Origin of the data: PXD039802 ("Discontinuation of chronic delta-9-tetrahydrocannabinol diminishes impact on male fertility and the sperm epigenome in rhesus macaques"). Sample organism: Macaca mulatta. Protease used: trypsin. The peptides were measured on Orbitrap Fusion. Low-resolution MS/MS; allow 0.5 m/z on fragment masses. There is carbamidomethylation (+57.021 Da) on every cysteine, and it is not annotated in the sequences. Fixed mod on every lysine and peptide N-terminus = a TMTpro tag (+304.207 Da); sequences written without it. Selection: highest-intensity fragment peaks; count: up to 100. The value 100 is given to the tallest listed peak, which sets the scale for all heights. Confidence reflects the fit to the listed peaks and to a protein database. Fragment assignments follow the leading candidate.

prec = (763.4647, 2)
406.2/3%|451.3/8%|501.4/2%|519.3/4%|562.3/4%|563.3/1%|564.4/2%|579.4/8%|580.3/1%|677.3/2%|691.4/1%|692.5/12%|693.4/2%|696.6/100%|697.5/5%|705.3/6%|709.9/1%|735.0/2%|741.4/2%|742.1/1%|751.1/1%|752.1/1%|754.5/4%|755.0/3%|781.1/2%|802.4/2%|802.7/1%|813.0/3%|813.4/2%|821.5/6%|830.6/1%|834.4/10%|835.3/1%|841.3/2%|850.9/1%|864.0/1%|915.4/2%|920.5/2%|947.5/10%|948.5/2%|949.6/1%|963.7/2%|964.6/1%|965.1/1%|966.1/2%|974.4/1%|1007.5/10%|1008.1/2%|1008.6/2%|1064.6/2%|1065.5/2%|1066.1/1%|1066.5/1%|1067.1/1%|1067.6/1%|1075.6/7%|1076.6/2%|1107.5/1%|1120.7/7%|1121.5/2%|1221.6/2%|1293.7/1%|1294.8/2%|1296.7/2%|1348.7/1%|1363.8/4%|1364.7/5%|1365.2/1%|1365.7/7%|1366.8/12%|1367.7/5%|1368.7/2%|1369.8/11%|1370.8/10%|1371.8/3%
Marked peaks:
- 451.3: y1 +K
- 579.4: y2 +Q
- 692.5: y3 +I
- 821.5: y4 +E
- 1007.5: y5 +W
- 1120.7: y6 +L
- 406.2: b1 +T
- 519.3: b2 +L
- 705.3: b3 +W
- 834.4: b4 +E
- 947.5: b5 +I
- 1075.6: b6 +Q
- 562.3: y2-17
- 677.3: a3
- 754.5: precursor-18^2
- 563.3: y2-17 iso1
- 580.3: y2 iso1
- 693.4: y3 iso1
- 835.3: b4 iso1
- 948.5: b5 iso1
- 1076.6: b6 iso1
- 1121.5: y6 iso1
Top candidate: TLWEIQK
Reliability: 99%
PTMs: only the fixed ones | Molecular formula: C59[13C]14H118N12[15N]4O18 | Precursor mass error: -0.8 ppm | Intensity explained: 33% | Cleavages seen: 6 of 6 | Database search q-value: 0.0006